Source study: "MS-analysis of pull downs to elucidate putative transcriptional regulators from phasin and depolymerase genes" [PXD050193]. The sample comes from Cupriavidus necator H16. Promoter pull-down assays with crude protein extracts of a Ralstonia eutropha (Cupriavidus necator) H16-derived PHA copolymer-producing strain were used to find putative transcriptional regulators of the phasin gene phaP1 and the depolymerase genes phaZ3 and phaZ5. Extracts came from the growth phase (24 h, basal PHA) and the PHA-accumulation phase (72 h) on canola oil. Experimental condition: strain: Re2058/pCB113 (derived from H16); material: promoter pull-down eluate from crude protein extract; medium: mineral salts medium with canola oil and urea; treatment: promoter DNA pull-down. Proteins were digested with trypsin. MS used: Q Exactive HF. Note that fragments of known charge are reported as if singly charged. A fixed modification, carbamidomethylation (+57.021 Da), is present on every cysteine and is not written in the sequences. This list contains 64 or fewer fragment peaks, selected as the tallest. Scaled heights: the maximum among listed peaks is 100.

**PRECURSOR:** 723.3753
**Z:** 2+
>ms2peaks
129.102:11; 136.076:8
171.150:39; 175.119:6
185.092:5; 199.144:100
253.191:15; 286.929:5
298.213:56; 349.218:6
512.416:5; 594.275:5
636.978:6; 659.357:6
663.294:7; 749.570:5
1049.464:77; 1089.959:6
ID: VVVVPSAMSGETNR (prob. 90%)
Mods: none; Theoretical neutral mass: 1444.7344 Da; Share of listed intensity explained: 77%; Bond coverage: 4 of 13; Protein: Aspartokinase (lysC, Q0KCA5); Location: 36-49; Organism: Cupriavidus necator
What each peak is: 175.119: y1, 1049.464: y10, 199.144: b2, 298.213: b3, 171.150: a2, 185.092: PS internal